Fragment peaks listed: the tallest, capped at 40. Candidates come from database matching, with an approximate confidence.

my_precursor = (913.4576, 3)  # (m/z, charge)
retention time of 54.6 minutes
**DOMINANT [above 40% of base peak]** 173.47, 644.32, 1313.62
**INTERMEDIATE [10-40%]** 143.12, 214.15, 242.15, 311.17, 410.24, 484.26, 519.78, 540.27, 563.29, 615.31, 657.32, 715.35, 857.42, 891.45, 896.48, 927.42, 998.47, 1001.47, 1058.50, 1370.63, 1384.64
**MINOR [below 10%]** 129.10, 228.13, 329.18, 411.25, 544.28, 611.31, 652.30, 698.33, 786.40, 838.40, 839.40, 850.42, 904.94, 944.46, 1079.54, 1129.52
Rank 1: [+57.0215]-LASVPSGGAVAASSAAAPSAGGSAAAPAAEEK
Probability: 35%
Close rivals: none
Neutral mass: 2737.351 Da
Fragment annotation: 644.32: y6; 715.35: y7; 786.40: y8; 857.42: y9; 944.46: y10; 1001.47: y11; 1058.50: y12; 1129.52: y13; 1313.62: y15; 657.32: y15++; 1384.64: y16; 242.15: b2; 329.18: b3; 896.48: b10; 129.10: y1-H2O; 698.33: y7-NH3; 927.42: y10-NH3; 998.47: y24-NH3++; 311.17: b3-H2O; 410.24: b4-H2O; 143.12: a1; 214.15: a2; 228.13: int(GAV)

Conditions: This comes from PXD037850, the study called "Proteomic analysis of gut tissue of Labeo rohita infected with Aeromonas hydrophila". Organism of origin: Labeo rohita. Conditions of this sample: material: intestine tissue; treatment: vehicle (PBS injection); time: 48 hours post infection. Proteolysis was carried out with trypsin. Measured on Orbitrap Fusion (HCD).